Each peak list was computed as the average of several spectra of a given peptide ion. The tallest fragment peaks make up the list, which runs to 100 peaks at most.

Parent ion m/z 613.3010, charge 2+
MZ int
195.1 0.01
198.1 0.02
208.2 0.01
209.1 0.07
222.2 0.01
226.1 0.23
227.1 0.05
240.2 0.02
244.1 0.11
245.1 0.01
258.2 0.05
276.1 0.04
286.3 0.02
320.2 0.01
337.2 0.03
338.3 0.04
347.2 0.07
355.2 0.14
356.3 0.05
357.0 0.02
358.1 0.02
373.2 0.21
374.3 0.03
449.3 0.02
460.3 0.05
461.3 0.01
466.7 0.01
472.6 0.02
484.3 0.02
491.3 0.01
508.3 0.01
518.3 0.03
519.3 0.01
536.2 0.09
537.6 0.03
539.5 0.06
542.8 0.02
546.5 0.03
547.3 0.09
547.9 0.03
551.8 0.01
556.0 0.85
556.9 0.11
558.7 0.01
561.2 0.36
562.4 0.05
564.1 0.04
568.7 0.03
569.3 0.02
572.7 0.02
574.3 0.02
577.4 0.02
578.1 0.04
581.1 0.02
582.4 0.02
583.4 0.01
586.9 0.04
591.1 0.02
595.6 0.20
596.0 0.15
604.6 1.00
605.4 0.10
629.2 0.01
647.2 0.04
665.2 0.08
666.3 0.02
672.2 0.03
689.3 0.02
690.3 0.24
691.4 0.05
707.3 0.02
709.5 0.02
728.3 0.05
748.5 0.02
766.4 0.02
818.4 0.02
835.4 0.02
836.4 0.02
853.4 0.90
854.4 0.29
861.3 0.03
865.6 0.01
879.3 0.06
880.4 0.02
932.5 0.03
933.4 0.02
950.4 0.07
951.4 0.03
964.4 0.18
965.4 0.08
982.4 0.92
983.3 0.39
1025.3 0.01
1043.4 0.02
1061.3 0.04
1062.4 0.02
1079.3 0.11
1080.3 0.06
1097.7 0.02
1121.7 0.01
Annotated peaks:
276.1  y2
347.2  y3
460.3  y4
561.2  y5
690.3  y6
853.4  y7
982.4  y8
556.0  y9 2+
244.1  b2
373.2  b3
536.2  b4
665.2  b5
879.3  b7
950.4  b8
1079.3  b9
258.2  y2-H2O
835.4  y7-H2O
964.4  y8-H2O
226.1  b2-H2O
355.2  b3-H2O
518.3  b4-H2O
647.2  b5-H2O
861.3  b7-H2O
604.6  precursor-H2O 2+
374.3  b3 isotope
461.3  y4 isotope
666.3  b5 isotope
691.4  y6 isotope
854.4  y7 isotope
880.4  b7 isotope
951.4  b8 isotope
983.3  y8 isotope
1080.3  b9 isotope
Sequence: DKEYETLAEK, very strong, 99%
Bond coverage: 9 of 9
Source protein: Uncharacterized protein C9E9.04 (SPAC9E9.04, O14290)

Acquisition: The analysed material came from Schizosaccharomyces pombe. Method used for fragmentation: CID. Fragments were measured at unit resolution, so match them within 0.5 m/z.